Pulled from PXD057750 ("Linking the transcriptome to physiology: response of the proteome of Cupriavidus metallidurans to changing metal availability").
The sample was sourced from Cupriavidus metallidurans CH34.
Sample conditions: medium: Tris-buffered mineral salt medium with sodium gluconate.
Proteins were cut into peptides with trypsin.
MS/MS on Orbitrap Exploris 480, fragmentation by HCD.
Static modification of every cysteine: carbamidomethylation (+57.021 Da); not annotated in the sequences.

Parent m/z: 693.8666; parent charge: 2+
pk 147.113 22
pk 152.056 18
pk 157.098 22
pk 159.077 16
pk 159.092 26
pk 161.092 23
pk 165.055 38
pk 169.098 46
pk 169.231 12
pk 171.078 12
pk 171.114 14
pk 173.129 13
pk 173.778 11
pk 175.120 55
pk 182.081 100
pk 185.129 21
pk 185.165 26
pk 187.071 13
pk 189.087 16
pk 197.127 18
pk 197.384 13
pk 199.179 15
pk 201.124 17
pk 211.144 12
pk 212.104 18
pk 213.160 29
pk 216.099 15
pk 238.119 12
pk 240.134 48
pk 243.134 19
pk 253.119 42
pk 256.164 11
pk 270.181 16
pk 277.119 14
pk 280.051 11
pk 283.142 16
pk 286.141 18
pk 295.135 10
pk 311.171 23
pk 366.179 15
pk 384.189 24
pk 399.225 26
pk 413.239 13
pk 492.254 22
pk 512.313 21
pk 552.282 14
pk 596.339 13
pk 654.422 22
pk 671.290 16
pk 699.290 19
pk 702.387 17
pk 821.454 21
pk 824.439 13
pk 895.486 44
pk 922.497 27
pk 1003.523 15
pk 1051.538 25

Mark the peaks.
[(182.081, "y1 +Y"), (253.119, "y2 +A"), (492.254, "y5 +PAA"), (171.114, "b2 +LG"), (270.181, "b3 +V"), (399.225, "b4 +E"), (512.313, "b5 +L"), (824.439, "b9"), (895.486, "b10 +A"), (216.099, "SAG internal"), (240.134, "APA internal"), (286.141, "GVE internal"), (311.171, "APAA internal"), (384.189, "PSAGA internal")]

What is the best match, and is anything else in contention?
LGVELPSAGAPAAAY
Assignment confidence: secure, 99%
Also possible: none found